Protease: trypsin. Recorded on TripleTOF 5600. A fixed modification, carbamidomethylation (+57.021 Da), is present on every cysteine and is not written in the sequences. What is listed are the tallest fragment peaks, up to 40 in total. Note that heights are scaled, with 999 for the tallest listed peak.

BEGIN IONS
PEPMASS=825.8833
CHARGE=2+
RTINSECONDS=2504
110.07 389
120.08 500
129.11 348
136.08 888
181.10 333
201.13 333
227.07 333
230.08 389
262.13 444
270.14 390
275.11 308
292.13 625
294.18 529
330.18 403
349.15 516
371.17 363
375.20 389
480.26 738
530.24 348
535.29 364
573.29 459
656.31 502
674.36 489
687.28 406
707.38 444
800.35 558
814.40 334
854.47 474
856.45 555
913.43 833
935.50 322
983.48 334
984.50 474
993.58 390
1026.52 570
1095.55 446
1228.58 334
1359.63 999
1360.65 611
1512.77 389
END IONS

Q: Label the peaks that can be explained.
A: 294.18 = y2 +FK, 480.26 = y3 +W, 707.38 = y5 +VQ, 854.47 = y6 +F, 983.48 = y7 +E, 1359.63 = y10 +DNF, 292.13 = b2 +YQ, 275.11 = b2-NH3, 375.20 = internal FVQ, 136.08 = immonium Y

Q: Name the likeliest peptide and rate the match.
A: YQDNFEFVQWFK (0.99)

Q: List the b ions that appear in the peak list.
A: b2.

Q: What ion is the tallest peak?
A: For m/z 1359.63, the assignment is y10: the last 10 residues (DNFEFVQWFK), charge 1+.

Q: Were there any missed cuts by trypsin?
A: Zero.